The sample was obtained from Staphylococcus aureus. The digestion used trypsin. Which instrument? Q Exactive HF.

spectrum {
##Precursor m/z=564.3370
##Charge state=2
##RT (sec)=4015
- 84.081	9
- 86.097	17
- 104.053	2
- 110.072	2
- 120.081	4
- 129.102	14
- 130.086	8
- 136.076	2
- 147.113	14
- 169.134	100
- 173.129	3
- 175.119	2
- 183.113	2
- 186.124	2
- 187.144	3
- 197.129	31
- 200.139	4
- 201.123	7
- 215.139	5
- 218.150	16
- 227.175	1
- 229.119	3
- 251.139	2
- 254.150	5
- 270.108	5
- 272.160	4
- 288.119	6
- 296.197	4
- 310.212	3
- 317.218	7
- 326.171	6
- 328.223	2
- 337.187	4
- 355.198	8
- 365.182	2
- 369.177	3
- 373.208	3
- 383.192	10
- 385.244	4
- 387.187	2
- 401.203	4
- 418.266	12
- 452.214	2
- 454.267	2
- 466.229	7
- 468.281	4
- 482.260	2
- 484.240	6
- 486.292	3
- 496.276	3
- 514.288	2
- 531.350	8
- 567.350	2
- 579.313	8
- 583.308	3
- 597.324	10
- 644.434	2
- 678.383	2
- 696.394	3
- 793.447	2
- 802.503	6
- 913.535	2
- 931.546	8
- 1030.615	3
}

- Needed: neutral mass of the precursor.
  (m/z − 1.00728) × 2 = 1126.659 Da.

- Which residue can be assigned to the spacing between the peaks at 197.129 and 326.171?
  Here the gap is 129.042, a match for glutamate (E) with its residue mass of 129.043.

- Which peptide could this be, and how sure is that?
  1. PVEGTILTVAK [99%]

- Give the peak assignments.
  84.081 is imm K-17 | 86.097 is imm L/I | 129.102 is y1-18 | 130.086 is y1-17 | 147.113 is y1 | 169.134 is a2 | 187.144 is internal-TI-28 | 197.129 is b2 | 200.139 is y2-18 | 201.123 is y2-17 | 215.139 is internal-TI | 218.150 is y2 | 227.175 is internal-IL | 229.119 is internal-VE | 254.150 is internal-GTI-18 | 270.108 is internal-EGT-18 | 272.160 is internal-GTI | 288.119 is internal-EGT | 310.212 is internal-TIL-18 | 317.218 is y3 | 326.171 is b3 | 328.223 is internal-TIL | 355.198 is a4 | 365.182 is b4-18 | 383.192 is b4 | 385.244 is internal-GTIL | 387.187 is internal-VEGT | 401.203 is internal-EGTI | 418.266 is y4 | 466.229 is b5-18 | 484.240 is b5 | 531.350 is y5 | 579.313 is b6-18 | 597.324 is b6 | 644.434 is y6 | 793.447 is b8-18 | 802.503 is y8 | 913.535 is y9-18 | 931.546 is y9 | 1030.615 is y10

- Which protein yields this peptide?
  Uncharacterized protein SAV1226 (SAV1226, Q99UP2), residues 127 to 137.

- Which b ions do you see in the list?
  b2, b3, b4, b5 and b6.

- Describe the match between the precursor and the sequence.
  The calculated m/z comes out at 564.3372, for an error of -0.3 ppm.